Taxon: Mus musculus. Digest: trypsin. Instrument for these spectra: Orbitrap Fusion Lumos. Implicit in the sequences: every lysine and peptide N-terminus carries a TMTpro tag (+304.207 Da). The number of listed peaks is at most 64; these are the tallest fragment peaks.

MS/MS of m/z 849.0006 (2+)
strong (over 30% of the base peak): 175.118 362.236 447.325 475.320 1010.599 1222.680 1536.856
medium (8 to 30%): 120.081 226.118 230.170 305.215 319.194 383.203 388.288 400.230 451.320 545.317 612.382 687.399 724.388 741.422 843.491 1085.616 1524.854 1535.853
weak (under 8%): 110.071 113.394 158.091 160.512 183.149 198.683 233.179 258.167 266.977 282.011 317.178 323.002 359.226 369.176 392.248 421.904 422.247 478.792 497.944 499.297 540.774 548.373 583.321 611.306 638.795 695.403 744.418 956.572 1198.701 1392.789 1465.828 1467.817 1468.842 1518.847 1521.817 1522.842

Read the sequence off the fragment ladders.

The precursor appears at m/z 849.0006 with charge 2+; its neutral mass is 1695.987 Da.

y ladder, read from the C-terminal end, beginning with water plus a proton (19.018):
y1 175.118: +156.100 = R
y3 400.230: +225.112 = maybe P + Q; order not shown
y4 499.297: +99.067 = V
y5 612.382: +113.085 = L/I
y6 741.422: +129.040 = E
y 1010.599: +269.177 = maybe L/I + R; order not shown
y 1222.680: +212.081 = maybe D + P; order not shown
Interval from the last y ion to the full peptide (MH+): 474.31 = maybe A + V, or G + L/I, after taking off the terminal +304.21; order not shown

The b-ion series, read from the N-terminus, with a start of 1.007 (one proton):
b1 362.236: +361.229 = G with the terminal +304.21
b2 475.320: +113.084 = L/I
b4 687.399: +212.079 = maybe D + P; order not shown
b5 744.418: +57.019 = G
b6 843.491: +99.073 = V
b7 956.572: +113.081 = L/I
b8 1085.616: +129.044 = E
b9 1198.701: +113.085 = L/I

Partial sequence: GL[212.079 Da]GVLELV[225.112 Da]R. Any L could be I.

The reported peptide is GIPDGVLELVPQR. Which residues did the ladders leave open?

212.079 = PD (calculated 212.080)
225.112 = PQ (calculated 225.111)
Calculated mass 1695.984 Da; observed 1695.987 Da.

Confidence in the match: 99%
Peak labels: 1010.599 is y9, 1222.680 is y11, 362.236 is b1, 475.320 is b2, 447.325 is a2, 175.118 is y1, 400.230 is y3, 687.399 is b4, 612.382 is y5, 1085.616 is b8, 843.491 is b6, 383.203 is y3-NH3, 226.118 is internal PQ, 741.422 is y6, 305.215 is intact tag, 1198.701 is b9, 499.297 is y4, 744.418 is b5, 956.572 is b7, 611.306 is internal PDGVLE, 369.176 is internal PDGV, 158.091 is y1-NH3